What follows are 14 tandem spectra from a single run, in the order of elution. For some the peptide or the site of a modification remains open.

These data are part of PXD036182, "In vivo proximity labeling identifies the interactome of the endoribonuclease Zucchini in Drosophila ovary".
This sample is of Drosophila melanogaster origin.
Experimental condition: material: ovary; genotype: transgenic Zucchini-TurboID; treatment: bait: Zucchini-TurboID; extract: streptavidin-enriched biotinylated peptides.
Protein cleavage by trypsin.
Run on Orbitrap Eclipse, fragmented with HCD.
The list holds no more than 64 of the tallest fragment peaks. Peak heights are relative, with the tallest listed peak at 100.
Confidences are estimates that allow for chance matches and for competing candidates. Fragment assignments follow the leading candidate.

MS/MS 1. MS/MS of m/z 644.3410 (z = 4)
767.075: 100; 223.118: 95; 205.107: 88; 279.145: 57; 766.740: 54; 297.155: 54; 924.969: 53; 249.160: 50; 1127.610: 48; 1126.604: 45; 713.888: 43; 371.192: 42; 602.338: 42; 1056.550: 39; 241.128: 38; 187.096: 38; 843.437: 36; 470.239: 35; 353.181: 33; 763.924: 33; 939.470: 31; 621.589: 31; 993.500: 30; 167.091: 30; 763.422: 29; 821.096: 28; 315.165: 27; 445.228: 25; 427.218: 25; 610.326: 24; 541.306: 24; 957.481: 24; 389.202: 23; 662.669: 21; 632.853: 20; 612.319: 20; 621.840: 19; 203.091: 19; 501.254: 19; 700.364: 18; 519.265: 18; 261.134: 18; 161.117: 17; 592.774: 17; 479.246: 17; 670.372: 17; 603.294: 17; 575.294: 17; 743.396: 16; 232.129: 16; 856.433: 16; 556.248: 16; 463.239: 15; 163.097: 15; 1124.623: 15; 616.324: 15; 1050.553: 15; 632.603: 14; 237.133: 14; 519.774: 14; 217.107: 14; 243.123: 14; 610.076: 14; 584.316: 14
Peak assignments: 767.075 y(19)^3+ M+1, 766.740 y(19)^3+, 924.969 y(15)^2+, 249.160 a(2), 713.888 y(12)^2+, 1056.550 b(18)-H2O^2+, 843.437 y(14)^2+, 763.924 y(13)^2+ M+1, 993.500 y(16)^2+, 763.422 y(13)^2+, 821.096 y(20)^3+, 957.481 b(16)-H2O^2+, 662.669 y(16)^3+, 700.364 y(17)^3+, 670.372 y(11)^2+
Possible identities: {"LYAKLHYC[+57.0215]VSC[+57.0215]AIHSKVVRNR": "highly likely, 90%"}
Modified residues: carbamidomethylation on C8 and carbamidomethylation on C11
Precursor mass error: -4.7 ppm
Intensity explained: 31%
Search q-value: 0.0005
Precursor neutral mass: 2573.335 Da
Order not shown by the fragments: A3-K4, C11-R21

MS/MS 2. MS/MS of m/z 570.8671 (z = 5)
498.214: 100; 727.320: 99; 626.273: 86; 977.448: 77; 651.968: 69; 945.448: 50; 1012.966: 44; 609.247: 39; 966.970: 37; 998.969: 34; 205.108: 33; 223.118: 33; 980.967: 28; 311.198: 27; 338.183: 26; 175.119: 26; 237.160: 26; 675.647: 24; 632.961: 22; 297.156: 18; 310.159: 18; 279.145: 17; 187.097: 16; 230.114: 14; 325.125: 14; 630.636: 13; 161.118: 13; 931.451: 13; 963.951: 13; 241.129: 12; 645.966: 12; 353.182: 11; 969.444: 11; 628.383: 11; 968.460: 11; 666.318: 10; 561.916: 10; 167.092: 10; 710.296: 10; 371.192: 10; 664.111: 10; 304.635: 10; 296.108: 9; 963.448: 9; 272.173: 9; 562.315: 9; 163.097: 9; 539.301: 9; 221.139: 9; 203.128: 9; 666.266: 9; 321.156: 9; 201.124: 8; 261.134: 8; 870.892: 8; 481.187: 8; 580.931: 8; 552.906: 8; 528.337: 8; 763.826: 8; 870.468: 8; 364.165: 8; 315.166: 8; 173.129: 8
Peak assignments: 498.214 y(3), 727.320 y(5), 626.273 y(4), 977.448 b(17)^2+, 651.968 b(17)^3+, 1012.966 b(18)^2+, 609.247 y(4)-NH3, 338.183 y(2), 175.119 y(1), 675.647 b(18)^3+, 632.961 b(16)^3+, 230.114 internal TQ, 710.296 y(5)-NH3, 321.156 y(2)-NH3, 201.124 internal TV, 870.892 b(14)^2+, 481.187 y(3)-NH3, 580.931 b(14)^3+, 763.826 b(12)^2+, 364.165 y(5)^2+, 315.166 internal TVGG, 173.129 internal TV-CO
Possible identities: {"SGTHNM[+15.9949]YREYRDLTVGGAVTQC[+57.0215]YR": "highly likely, 90%"}
Modified residues: oxidation on M6 and carbamidomethylation on C22
Precursor mass error: +0.6 ppm
Intensity explained: 53%
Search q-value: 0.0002
Precursor neutral mass: 2849.299 Da
Order not shown by the fragments: S1-D12, L13-T14, V15-G16

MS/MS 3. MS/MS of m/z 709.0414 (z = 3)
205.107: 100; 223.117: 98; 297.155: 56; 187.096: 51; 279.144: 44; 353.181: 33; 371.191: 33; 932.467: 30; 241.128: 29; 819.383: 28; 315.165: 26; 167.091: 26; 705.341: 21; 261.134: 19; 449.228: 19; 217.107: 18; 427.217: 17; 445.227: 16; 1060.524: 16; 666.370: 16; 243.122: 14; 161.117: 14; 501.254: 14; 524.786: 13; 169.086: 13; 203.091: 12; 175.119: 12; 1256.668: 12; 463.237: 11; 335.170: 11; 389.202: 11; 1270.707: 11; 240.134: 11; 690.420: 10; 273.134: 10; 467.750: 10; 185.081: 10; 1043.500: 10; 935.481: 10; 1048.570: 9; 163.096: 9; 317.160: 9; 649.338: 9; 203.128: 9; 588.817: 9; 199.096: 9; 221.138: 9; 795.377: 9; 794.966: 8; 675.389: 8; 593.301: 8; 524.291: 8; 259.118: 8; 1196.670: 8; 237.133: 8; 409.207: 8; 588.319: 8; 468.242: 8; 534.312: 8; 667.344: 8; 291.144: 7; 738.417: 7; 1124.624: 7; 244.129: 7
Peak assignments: 353.181 internal EIQ-H2O, 371.191 internal EIQ, 932.467 y(9), 819.383 y(8), 315.165 internal GGSI, 705.341 y(7), 1060.524 y(10), 524.786 b(9)-NH3^2+, 240.134 b(2)-NH3, 467.750 b(8)-H2O^2+, 1043.500 y(10)-NH3, 935.481 b(8)-NH3, 588.817 b(10)-NH3^2+, 675.389 b(6)-NH3, 524.291 b(9)-H2O^2+, 588.319 b(10)-H2O^2+, 468.242 b(8)-NH3^2+, 244.129 y(2)-H2O
Possible identities: {"QKKAHVMEIQLNGGSIEDK": "about even, 60%"}
Precursor neutral mass: 2124.102 Da

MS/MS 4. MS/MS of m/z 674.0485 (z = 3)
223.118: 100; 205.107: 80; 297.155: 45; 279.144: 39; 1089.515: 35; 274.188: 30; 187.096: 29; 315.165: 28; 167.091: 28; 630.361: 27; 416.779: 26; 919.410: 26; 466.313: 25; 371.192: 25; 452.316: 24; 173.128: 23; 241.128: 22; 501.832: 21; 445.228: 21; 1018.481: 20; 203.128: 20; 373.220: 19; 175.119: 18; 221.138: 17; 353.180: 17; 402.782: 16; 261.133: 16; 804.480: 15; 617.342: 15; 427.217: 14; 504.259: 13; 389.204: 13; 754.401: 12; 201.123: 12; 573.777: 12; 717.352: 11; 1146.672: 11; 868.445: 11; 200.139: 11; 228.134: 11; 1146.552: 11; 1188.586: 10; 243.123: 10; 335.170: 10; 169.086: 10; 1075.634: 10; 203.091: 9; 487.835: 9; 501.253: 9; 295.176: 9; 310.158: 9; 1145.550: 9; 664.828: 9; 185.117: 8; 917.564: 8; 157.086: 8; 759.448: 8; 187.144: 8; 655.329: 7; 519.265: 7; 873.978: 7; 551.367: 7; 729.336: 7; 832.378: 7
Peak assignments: 1089.515 y(10), 274.188 y(2), 416.779 b(7)^2+, 919.410 y(8), 466.313 b(8)^2+, 501.832 b(9)^2+, 1018.481 y(9), 175.119 y(1), 717.352 y(6), 1188.586 y(11), 873.978 b(16)^2+, 551.367 b(10)^2+, 832.378 y(7)
Possible identities: {"AIRKLLHVAVSDVNDDVR": "highly likely, 90%"}
Modified residues: none
Precursor mass error: +0.6 ppm
Intensity explained: 21%
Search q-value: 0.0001
Precursor neutral mass: 2019.124 Da
Order not shown by the fragments: A1-H7, V13-D16

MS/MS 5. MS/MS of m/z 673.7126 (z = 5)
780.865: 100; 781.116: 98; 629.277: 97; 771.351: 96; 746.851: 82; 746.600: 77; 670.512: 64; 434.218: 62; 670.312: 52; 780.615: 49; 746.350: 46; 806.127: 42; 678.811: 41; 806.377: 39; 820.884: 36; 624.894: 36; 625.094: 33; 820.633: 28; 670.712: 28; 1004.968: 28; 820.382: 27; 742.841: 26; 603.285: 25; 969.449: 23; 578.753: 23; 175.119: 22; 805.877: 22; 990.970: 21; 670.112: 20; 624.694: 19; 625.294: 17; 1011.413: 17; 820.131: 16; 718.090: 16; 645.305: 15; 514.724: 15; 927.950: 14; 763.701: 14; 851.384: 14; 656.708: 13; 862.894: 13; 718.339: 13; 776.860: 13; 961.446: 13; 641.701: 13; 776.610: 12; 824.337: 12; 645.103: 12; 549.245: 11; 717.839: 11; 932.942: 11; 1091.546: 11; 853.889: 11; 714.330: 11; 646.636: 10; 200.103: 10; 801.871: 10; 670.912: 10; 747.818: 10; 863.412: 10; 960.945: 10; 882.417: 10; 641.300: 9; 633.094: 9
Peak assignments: 629.277 y(10)^2+, 771.351 y(14)^2+, 434.218 y(4), 670.312 b(18)^3+, 678.811 y(11)^2+, 820.884 y(15)^2+, 624.894 y(26)^5+ M+1, 625.094 y(26)^5+ M+2, 1004.968 b(18)^2+, 742.841 y(13)^2+, 969.449 b(17)^2+, 578.753 y(9)^2+, 175.119 y(1), 670.112 precursor-H2O^5+, 624.694 y(26)^5+, 625.294 y(26)^5+ M+3, 1011.413 y(8)-NH3, 514.724 y(8)^2+, 927.950 y(17)^2+, 763.701 y(20)^3+, 851.384 y(7)-NH3, 862.894 b(14)^2+, 961.446 b(17)-NH3^2+ M+1, 549.245 y(5), 853.889 b(14)-H2O^2+, 714.330 y(12)^2+, 646.636 b(17)^3+, 960.945 b(17)-NH3^2+
Possible identities: {"SGTHNMYREYRDLTVGGAVTQC[+57.0215]YRDMGAR": "highly likely, 90%"}
Modified residues: carbamidomethylation on C22
Precursor mass error: -0.9 ppm
Intensity explained: 44%
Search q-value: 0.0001
Precursor neutral mass: 3363.527 Da
Order not shown by the fragments: S1-T3, H4-E9, Y10-D12, L13-T14, C22-R24, M26-A28

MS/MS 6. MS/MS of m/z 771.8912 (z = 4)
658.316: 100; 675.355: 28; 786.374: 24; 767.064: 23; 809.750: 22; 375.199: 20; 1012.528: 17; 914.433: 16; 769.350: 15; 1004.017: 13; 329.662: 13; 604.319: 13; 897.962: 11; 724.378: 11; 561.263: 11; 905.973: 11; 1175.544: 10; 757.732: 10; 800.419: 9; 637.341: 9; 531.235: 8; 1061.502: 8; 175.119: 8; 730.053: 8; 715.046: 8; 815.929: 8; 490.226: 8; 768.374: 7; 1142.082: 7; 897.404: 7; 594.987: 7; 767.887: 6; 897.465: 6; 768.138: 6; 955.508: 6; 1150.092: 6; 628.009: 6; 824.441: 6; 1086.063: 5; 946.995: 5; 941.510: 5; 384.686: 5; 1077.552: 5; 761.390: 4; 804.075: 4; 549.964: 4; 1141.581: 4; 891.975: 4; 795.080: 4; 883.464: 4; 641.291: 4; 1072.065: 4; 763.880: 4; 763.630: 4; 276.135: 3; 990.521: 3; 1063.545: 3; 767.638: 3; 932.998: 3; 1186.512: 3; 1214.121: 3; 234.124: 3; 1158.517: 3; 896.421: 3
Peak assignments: 658.316 y(6), 675.355 b(17)^3+, 786.374 y(7), 767.064 b(19)^3+, 809.750 b(20)^3+, 375.199 y(3), 1012.528 b(17)^2+, 914.433 y(8), 769.350 y(7)-NH3, 1004.017 b(17)-NH3^2+, 329.662 y(6)^2+, 604.319 b(15)^3+, 897.962 b(15)-NH3^2+ M+1, 724.378 b(18)^3+, 561.263 y(5), 905.973 b(15)^2+, 1175.544 y(10), 637.341 b(16)^3+, 531.235 b(4), 1061.502 y(9), 175.119 y(1), 815.929 b(14)-NH3^2+, 490.226 y(4), 1142.082 b(19)-NH3^2+ M+1, 897.404 y(8)-NH3, 767.887 precursor-NH3^4+ M+1, 897.465 b(15)-NH3^2+, 768.138 precursor-NH3^4+ M+2, 955.508 b(16)^2+, 1150.092 b(19)^2+, 824.441 b(14)^2+, 1086.063 b(18)^2+, 946.995 b(16)-NH3^2+, 384.686 y(7)-H2O^2+, 1077.552 b(18)-NH3^2+, 549.964 b(14)^3+, 1141.581 b(19)-NH3^2+, 641.291 y(6)-NH3, 276.135 internal FQ, 767.638 precursor-NH3^4+, 1214.121 b(20)^2+, 1158.517 y(10)-NH3, 896.421 y(8)-H2O
Possible identities: {"VC[+57.0215]RDVITRRSLGYAYVNFQQPADAER": "highly likely, 90%"}
Modified residues: carbamidomethylation on C2
Precursor mass error: -0.1 ppm
Intensity explained: 83%
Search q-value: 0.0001
Precursor neutral mass: 3083.536 Da
Order not shown by the fragments: V1-D4, V5-A14, A24-E25

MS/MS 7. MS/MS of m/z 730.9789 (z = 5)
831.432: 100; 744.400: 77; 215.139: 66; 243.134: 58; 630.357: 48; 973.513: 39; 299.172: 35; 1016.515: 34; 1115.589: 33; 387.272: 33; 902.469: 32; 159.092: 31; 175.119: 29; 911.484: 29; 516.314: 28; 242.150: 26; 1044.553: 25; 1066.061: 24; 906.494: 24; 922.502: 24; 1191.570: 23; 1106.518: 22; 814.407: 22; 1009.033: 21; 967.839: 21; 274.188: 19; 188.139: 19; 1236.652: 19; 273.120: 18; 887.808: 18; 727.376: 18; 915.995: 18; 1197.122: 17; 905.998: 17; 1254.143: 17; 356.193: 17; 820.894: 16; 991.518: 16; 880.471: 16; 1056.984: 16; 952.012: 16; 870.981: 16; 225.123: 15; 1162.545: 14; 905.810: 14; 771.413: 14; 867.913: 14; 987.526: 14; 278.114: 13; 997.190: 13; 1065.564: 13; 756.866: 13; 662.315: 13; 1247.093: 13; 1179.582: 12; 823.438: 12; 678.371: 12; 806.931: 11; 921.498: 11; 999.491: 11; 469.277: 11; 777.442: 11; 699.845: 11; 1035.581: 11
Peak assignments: 831.432 y(7), 744.400 y(6), 215.139 a(2), 243.134 b(2), 630.357 y(5), 973.513 y(26)^3+, 1016.515 y(9), 387.272 y(3), 902.469 y(8), 159.092 imm(W), 175.119 y(1), 911.484 y(25)^3+, 516.314 y(4), 1044.553 b(19)^2+, 814.407 y(7)-NH3, 274.188 y(2), 1236.652 b(23)^2+, 273.120 internal TGN, 887.808 y(24)^3+, 727.376 precursor-H2O^5+, 225.123 b(2)-H2O, 1162.545 y(10)-NH3, 278.114 internal YN, 997.190 y(27)^3+, 662.315 b(6), 1179.582 y(10), 999.491 y(9)-NH3
Possible identities: {"LETGNFAWASEGVARKTRIADVVYNASNNELVR": "almost certain, 99%"}
Modified residues: none
Precursor mass error: -0.5 ppm
Intensity explained: 57%
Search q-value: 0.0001
Precursor neutral mass: 3649.858 Da
Order not shown by the fragments: L1-E2, T3-F6, S10-I19, A20-V23

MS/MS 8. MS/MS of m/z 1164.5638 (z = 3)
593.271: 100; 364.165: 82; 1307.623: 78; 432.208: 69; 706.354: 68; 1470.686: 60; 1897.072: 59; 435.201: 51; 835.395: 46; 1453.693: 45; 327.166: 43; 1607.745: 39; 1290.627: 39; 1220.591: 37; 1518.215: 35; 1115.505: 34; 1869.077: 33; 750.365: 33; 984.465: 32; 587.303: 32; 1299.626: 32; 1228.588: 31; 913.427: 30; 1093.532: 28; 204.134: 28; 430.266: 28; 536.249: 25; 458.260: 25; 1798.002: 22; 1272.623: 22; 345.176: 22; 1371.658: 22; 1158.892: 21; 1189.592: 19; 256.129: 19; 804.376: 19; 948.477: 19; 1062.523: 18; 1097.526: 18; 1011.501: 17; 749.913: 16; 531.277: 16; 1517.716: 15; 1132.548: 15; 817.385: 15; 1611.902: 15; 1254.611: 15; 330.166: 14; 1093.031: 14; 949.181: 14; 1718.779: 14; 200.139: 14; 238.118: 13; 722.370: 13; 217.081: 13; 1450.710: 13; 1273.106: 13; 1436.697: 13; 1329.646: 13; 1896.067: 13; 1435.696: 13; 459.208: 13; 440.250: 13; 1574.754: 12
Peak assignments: 593.271 y(6), 364.165 y(3), 1307.623 y(13), 706.354 y(7), 1470.686 y(14), 435.201 y(4), 835.395 y(8), 327.166 b(3)-H2O, 1607.745 y(15), 1220.591 y(12), 1518.215 y(27)^2+ M+1, 1115.505 b(9), 750.365 b(6), 984.465 b(8), 587.303 b(5), 1299.626 b(11), 1228.588 b(10), 913.427 b(7), 1093.532 b(18)^2+ M+1, 204.134 y(2), 430.266 a(4), 536.249 y(5), 458.260 b(4), 345.176 b(3), 1371.658 y(25)^2+, 1158.892 precursor-NH3^3+, 804.376 y(15)^2+, 948.477 y(9), 1062.523 y(10), 1011.501 b(17)^2+, 1517.716 y(27)^2+, 1132.548 y(21)^2+, 817.385 y(8)-H2O, 1254.611 y(23)^2+, 330.166 internal SEI, 1093.031 b(18)^2+, 1718.779 y(16)-NH3, 200.139 internal AK, 722.370 a(6), 217.081 internal SE, 459.208 internal SEIE, 440.250 b(4)-H2O
Possible identities: {"KSEIEYYAMLAKTEVQHYSGTNIELGTAC[+57.0215]GK": "almost certain, 99%"}
Modified residues: carbamidomethylation on C29
Precursor mass error: -1.5 ppm
Intensity explained: 72%
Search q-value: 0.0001
Precursor neutral mass: 3490.670 Da
Order not shown by the fragments: K1-E3, K12-Q16, G20-T21, G30-K31

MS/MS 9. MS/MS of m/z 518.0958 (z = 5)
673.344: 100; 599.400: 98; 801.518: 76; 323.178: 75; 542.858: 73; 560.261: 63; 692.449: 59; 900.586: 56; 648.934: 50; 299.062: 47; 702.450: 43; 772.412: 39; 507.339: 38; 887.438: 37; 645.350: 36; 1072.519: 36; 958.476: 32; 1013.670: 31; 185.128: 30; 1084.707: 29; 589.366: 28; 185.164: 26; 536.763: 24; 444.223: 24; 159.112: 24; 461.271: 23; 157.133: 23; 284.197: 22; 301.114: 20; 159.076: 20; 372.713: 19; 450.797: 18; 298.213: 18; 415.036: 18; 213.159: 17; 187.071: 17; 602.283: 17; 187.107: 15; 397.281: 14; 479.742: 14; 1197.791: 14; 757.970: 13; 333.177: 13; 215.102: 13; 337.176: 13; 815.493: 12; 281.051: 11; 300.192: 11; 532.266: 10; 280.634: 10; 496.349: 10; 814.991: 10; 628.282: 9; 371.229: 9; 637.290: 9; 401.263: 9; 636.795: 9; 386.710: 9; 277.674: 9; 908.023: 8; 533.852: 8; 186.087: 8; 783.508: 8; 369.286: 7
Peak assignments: 673.344 b(6), 599.400 y(11)^2+, 801.518 y(7), 542.858 y(10)^2+, 560.261 b(5), 692.449 y(13)^2+, 900.586 y(8), 648.934 y(12)^2+, 702.450 y(6), 772.412 b(7), 507.339 y(9)^2+, 887.438 b(8), 645.350 a(6), 1072.519 b(10), 958.476 b(9), 1013.670 y(9), 185.128 internal LA, 1084.707 y(10), 589.366 y(5), 185.164 internal IV-CO, 536.763 b(10)^2+, 444.223 b(8)^2+, 159.112 a(2), 461.271 y(4), 157.133 internal LA-CO, 284.197 internal VLA, 301.114 internal DAN, 159.076 internal DA-CO, 450.797 y(8)^2+, 298.213 internal LAL, 213.159 internal IV, 187.071 internal DA, 602.283 b(11)^2+, 187.107 b(2), 397.281 internal VLAL, 479.742 b(9)^2+, 1197.791 y(11), 757.970 y(14)^2+, 333.177 y(3), 215.102 internal VD, 337.176 b(6)^2+, 815.493 y(15)^2+ M+1, 300.192 internal SVL, 532.266 a(5), 280.634 b(5)^2+, 814.991 y(15)^2+, 371.229 internal SVLA, 637.290 b(12)-NH3^2+, 401.263 y(7)^2+, 636.795 b(12)-H2O^2+, 386.710 b(7)^2+, 908.023 y(17)^2+, 533.852 y(10)-H2O^2+, 186.087 internal AN, 783.508 y(7)-H2O
Possible identities: {"SVRGC[+57.0215]IVDANMSVLALVVLKKGEK": "almost certain, 99%"}
Modified residues: carbamidomethylation on C5
Precursor mass error: +1.1 ppm
Intensity explained: 88%
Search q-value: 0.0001
Precursor neutral mass: 2585.443 Da
Order not shown by the fragments: S1-V2, R3-C5, G22-K24

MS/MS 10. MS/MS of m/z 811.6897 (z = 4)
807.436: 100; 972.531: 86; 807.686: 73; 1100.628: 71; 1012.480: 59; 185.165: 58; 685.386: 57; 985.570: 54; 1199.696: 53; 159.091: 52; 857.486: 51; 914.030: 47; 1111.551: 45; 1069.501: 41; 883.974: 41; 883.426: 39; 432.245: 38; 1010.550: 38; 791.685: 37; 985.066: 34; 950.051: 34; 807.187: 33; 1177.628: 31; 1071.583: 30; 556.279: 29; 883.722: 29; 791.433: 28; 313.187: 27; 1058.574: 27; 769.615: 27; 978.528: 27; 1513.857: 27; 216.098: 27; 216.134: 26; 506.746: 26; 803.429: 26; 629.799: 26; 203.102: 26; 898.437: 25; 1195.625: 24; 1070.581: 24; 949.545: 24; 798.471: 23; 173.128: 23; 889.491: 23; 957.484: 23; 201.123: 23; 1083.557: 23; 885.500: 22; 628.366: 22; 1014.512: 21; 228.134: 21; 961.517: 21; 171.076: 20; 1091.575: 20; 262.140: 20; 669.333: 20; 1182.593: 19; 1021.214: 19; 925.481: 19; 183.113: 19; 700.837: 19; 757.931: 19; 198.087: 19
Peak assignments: 807.436 precursor-NH3^4+, 972.531 y(10), 807.686 precursor-NH3^4+ M+1, 1100.628 y(11), 1012.480 b(10)-NH3, 685.386 y(7), 985.570 y(20)^2+ M+1, 1199.696 y(12), 857.486 y(17)^2+, 914.030 y(18)^2+, 1111.551 b(11)-NH3, 432.245 y(4), 985.066 y(20)^2+, 950.051 y(19)^2+ M+1, 807.187 precursor-H2O^4+, 556.279 b(11)-NH3^2+, 1058.574 y(21)^2+, 1513.857 y(15), 216.098 b(2), 216.134 internal KS, 506.746 b(10)-NH3^2+, 629.799 b(12)-NH3^2+, 898.437 b(9)-NH3, 949.545 y(19)^2+, 798.471 y(8), 173.128 internal LS-CO, 957.484 b(19)-H2O^2+, 201.123 internal LS, 885.500 y(9), 628.366 y(6), 1014.512 b(20)-NH3^2+, 228.134 internal NI, 262.140 y(2), 669.333 b(7)-NH3, 183.113 internal LS-H2O, 700.837 b(14)-NH3^2+, 198.087 b(2)-H2O
Possible identities: {"QSGASVRTQNVM[+15.9949]AALSISNIVKSSLGPVGLDK": "almost certain, 99%"}
Modified residues: oxidation on M12
Precursor mass error: +0.1 ppm
Intensity explained: 63%
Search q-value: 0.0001
Precursor neutral mass: 3242.730 Da
Order not shown by the fragments: Q1-S2, G3-V11, S16-I17, S18-I20, P27-V28, G29-L30, D31-K32

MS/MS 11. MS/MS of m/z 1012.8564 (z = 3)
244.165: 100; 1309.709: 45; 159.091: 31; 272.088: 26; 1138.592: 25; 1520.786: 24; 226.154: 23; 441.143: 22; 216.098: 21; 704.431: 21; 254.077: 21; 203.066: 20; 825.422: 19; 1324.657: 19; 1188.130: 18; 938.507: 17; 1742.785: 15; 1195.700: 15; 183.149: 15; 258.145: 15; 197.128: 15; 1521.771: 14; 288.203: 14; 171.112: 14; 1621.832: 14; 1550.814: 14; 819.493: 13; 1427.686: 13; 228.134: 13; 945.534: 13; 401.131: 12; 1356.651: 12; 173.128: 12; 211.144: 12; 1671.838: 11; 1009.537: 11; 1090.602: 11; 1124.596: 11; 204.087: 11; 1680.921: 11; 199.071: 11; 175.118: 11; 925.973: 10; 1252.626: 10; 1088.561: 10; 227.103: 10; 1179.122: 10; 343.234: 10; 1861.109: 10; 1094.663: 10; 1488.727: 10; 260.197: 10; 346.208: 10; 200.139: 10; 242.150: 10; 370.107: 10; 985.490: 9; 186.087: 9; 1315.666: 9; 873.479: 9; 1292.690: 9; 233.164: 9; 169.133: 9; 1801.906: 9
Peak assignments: 244.165 y(2), 1309.709 y(23)^2+, 272.088 b(3)-H2O, 226.154 y(2)-H2O, 203.066 b(2), 1742.785 b(16), 1195.700 y(10), 819.493 y(7), 1427.686 b(13), 401.131 b(4)-H2O, 1356.651 b(12), 1680.921 y(15), 343.234 y(3), 1094.663 y(9)
Possible identities: {"DSSEPLTQTHFIAEGEVTFKSLLYVPK": "highly likely, 90%"}
Modified residues: none
Precursor mass error: -0.6 ppm
Intensity explained: 33%
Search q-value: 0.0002
Precursor neutral mass: 3035.547 Da
Order not shown by the fragments: D1-S2, S3-E4, P5-I12, E14-E16, F19-K20, S21-Y24, P26-K27

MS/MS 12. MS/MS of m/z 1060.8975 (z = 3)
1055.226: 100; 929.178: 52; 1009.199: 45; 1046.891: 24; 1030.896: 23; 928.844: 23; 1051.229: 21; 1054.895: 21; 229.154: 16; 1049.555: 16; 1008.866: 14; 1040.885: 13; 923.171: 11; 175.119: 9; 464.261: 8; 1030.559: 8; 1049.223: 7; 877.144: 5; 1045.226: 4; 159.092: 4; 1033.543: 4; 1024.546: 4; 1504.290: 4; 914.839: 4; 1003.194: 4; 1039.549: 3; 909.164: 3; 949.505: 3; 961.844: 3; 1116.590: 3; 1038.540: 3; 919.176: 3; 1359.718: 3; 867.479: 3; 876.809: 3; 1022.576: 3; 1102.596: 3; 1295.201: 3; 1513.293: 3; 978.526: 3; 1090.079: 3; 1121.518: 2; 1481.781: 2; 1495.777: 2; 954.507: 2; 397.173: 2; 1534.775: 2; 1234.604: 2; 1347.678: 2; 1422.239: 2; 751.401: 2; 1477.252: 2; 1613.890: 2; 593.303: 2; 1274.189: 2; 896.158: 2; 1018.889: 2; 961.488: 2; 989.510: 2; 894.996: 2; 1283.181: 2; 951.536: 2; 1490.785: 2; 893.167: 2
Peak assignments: 1055.226 precursor-NH3^3+, 1054.895 precursor-H2O^3+, 175.119 y(1), 464.261 y(4), 159.092 imm(W), 949.505 b(9), 1116.590 y(19)^2+, 1038.540 y(18)^2+, 1121.518 y(10)-NH3, 397.173 b(4), 1234.604 y(11)-NH3, 1347.678 y(12)-NH3, 1613.890 b(15)-NH3, 593.303 y(5), 961.488 y(9)-NH3, 1490.785 y(26)-H2O^2+
Possible identities: {"[-17.0265]-QAVDVSPLRRVNQAIWLLC[+57.0215]TGAREAAFR": "about even, 45%", "[-17.0265]-QAVDVSPLRRVNQAIWLIC[+57.0215]TGAREAAFR": "about even, 45%"}
Precursor neutral mass: 3179.671 Da

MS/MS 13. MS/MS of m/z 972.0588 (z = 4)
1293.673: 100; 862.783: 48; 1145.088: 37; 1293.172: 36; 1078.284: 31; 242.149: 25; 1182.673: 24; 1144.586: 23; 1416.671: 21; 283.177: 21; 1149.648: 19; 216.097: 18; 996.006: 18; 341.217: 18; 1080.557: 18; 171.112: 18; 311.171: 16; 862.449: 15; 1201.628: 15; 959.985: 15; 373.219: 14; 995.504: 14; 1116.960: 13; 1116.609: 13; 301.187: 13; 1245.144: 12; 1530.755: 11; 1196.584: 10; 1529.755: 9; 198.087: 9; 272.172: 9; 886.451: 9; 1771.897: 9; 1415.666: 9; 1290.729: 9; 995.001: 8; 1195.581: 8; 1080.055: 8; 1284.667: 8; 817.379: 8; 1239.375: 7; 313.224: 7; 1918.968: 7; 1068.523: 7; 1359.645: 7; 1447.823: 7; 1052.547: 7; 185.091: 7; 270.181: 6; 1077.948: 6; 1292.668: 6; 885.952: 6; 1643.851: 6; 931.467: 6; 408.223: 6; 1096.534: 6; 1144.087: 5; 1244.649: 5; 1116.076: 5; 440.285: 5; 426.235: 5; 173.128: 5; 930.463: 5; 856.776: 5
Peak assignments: 242.149 b(3), 341.217 b(4), 171.112 b(2), 272.172 y(2), 313.224 a(4), 1077.948 y(29)^3+, 440.285 b(5)
Possible identities: {"AVAVVVDPIQSVKGKVVIDAFRLINPNMLVLGQEPR": "about even, 60%"}
Precursor neutral mass: 3884.206 Da

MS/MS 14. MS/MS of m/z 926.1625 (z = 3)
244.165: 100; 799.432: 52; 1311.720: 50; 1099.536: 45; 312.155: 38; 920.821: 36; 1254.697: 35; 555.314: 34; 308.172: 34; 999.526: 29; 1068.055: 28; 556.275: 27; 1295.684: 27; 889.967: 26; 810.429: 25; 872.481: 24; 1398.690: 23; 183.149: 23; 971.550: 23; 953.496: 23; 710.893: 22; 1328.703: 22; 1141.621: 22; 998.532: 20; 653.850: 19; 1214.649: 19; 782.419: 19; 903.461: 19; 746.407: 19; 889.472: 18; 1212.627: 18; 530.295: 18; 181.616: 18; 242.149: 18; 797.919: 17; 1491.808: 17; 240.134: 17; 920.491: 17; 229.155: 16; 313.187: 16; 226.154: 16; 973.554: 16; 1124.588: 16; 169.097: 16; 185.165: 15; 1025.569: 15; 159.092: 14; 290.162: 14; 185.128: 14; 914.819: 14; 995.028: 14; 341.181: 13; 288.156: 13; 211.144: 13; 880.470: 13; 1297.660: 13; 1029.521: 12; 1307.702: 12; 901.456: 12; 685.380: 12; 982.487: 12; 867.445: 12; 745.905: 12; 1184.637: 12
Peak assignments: 244.165 y(2), 1311.720 b(12), 920.821 precursor-NH3^3+ M+1, 1254.697 b(11), 810.429 b(15)^2+, 872.481 y(8), 971.550 y(9), 1328.703 y(12), 1141.621 b(10), 1214.649 y(11), 903.461 b(16)^2+, 530.295 y(5), 920.491 precursor-NH3^3+, 313.187 y(6)-H2O^2+, 226.154 y(2)-H2O, 1124.588 b(10)-NH3, 159.092 imm(W), 341.181 y(3)-NH3
Possible identities: {"[+42.0106]-SETLQLRGTLIGHNGWVTQIATNPK": "highly likely, 90%"}
Modified residues: acetylation on the N-terminus
Precursor mass error: -0.4 ppm
Intensity explained: 35%
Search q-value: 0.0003
Precursor neutral mass: 2775.466 Da
Order not shown by the fragments: S1-L10, T18-I20, A21-N23, P24-K25
Looks chimeric with: GIHPIRIADGFELAAQC[+57.0215]AIKQLDAIAQPFPVDPK, 4+, precursor 925.75. Ions: 308.172 b(3), 555.314 y(5), 799.432 y(7), 973.554 b(9), 998.532 y(9)